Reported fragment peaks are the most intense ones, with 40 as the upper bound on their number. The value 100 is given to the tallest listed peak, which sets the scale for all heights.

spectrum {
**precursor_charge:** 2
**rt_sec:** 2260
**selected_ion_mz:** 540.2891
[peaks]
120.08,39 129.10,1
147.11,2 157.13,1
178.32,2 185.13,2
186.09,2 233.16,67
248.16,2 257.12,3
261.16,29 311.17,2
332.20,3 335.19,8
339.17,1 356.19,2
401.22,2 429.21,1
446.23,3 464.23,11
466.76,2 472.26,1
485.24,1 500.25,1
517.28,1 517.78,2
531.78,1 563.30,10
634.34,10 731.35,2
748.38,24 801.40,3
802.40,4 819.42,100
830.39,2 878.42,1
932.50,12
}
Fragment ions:
m/z 147.11: y1
m/z 248.16: y2
m/z 335.19: y3
m/z 464.23: y4
m/z 563.30: y5
m/z 634.34: y6
m/z 748.38: y7
m/z 819.42: y8
m/z 932.50: y9
m/z 466.76: y9 2+
m/z 261.16: b2
m/z 332.20: b3
m/z 517.28: b5
m/z 129.10: y1-H2O
m/z 731.35: y7-NH3
m/z 801.40: y8-H2O
m/z 802.40: y8-NH3
m/z 429.21: b4-NH3
m/z 500.25: b5-NH3
m/z 233.16: a2
m/z 531.78: precursor-NH3 2+
m/z 157.13: internal-LA-CO
m/z 185.13: internal-LA
m/z 186.09: internal-AN
m/z 257.12: internal-ANA
m/z 356.19: internal-ANAV
m/z 120.08: imm. F
Top hit: FLANAVESTK
Certainty: confident
PTMs: none | Formula: C48H78N12O16 | Calculated mass: 1078.5659 Da | Precursor mass error: -2.1 ppm | Intensity explained: 95% | Bonds covered: 9 of 9 | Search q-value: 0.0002

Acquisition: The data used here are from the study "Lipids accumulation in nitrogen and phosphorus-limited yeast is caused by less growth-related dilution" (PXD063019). The study's record names Yarrowia lipolytica and Rhodotorula toruloides. Sample details: strain: IFO0880; material: cells; method: label-free data-dependent acquisition, Orbitrap Fusion Lumos. Proteins were digested with trypsin. Spectra were acquired by HCD fragmentation.